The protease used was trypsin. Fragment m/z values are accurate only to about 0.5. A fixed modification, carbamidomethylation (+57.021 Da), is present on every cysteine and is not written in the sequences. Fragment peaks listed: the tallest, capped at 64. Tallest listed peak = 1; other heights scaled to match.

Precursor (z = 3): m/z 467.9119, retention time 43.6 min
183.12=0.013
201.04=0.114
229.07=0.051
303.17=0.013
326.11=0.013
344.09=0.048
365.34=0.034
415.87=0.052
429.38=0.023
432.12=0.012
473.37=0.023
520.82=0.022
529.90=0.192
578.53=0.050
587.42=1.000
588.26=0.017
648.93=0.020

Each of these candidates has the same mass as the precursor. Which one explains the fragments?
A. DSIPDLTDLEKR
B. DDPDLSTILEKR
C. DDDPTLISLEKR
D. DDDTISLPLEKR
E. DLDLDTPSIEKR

DLDLDTPSIEKR, labeled E. Matched b and y fragment ions: 2 for A, 2 for B, 3 for C, 2 for D and 9 for E.

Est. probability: 0.99
Identified fragments:
ion	m/z
a2	201.04
b2	229.07
b3	344.09
y6++	365.34
y7++	415.87
y8++	473.37
y9-H2O++	520.82
y9++	529.90
y10++	587.42